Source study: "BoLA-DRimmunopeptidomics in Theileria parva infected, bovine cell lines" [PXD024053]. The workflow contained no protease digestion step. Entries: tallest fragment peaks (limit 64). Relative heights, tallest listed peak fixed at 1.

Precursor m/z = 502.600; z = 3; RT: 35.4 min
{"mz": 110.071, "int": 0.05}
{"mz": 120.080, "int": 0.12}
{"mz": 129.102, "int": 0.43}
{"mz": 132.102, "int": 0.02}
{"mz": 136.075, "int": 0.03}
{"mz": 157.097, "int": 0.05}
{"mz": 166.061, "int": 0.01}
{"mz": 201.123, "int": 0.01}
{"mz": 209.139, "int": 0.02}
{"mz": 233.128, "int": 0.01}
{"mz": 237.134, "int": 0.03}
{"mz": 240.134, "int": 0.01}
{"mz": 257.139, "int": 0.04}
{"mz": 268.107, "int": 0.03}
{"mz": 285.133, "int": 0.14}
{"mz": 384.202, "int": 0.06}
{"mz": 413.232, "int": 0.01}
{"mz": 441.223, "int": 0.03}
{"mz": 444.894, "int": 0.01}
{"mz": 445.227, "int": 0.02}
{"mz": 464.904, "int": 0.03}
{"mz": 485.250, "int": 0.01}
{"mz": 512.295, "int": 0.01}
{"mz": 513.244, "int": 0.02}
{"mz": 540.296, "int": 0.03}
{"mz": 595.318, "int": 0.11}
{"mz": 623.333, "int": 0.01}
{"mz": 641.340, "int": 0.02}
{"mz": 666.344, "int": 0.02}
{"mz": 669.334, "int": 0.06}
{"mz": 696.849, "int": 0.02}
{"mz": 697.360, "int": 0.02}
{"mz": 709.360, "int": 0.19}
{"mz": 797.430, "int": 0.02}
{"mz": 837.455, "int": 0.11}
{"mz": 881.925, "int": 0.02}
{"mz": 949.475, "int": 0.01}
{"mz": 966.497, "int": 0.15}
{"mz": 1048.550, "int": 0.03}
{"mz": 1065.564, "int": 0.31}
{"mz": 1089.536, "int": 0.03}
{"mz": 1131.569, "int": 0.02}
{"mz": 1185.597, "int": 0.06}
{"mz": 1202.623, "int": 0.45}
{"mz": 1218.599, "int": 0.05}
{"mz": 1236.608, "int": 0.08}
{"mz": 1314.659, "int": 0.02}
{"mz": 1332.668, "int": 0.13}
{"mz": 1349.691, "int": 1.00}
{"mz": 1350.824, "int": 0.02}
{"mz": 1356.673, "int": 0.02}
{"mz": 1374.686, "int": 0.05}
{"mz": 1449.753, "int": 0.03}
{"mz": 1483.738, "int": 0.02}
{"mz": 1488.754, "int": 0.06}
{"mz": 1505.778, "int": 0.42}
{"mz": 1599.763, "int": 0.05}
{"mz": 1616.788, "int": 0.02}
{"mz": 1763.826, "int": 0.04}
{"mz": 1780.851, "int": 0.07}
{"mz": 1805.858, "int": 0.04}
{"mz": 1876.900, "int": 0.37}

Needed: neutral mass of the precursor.
1504.778 Da, i.e. (m/z − 1.00728) × 3.

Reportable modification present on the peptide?
None.

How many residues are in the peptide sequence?
Number of residues: 13.

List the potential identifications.
GVFHVEKNGRYSI (prob. 0.99)

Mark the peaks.
m/z 1349.691: y11
m/z 1202.623: y10
m/z 129.102: a2
m/z 1505.778: parent
m/z 1065.564: y9
m/z 709.360: y6
m/z 966.497: y8
m/z 285.133: internal FH
m/z 1332.668: y11-NH3
m/z 120.080: immonium F
m/z 595.318: y5
m/z 837.455: y7
m/z 669.334: b6
m/z 384.202: internal VFH
m/z 1185.597: y10-NH3
m/z 157.097: b2
m/z 1374.686: b12
m/z 110.071: immonium H
m/z 257.139: internal FH-CO
m/z 441.223: b4
m/z 540.296: b5
m/z 237.134: internal HV
m/z 136.075: immonium Y
m/z 666.344: y11-H2O²⁺
m/z 641.340: a6
m/z 1356.673: b12-H2O
m/z 132.102: y1
m/z 513.244: internal FHVE
m/z 797.430: b7
m/z 209.139: internal HV-CO
m/z 201.123: y2-H2O
m/z 512.295: a5
m/z 949.475: y8-NH3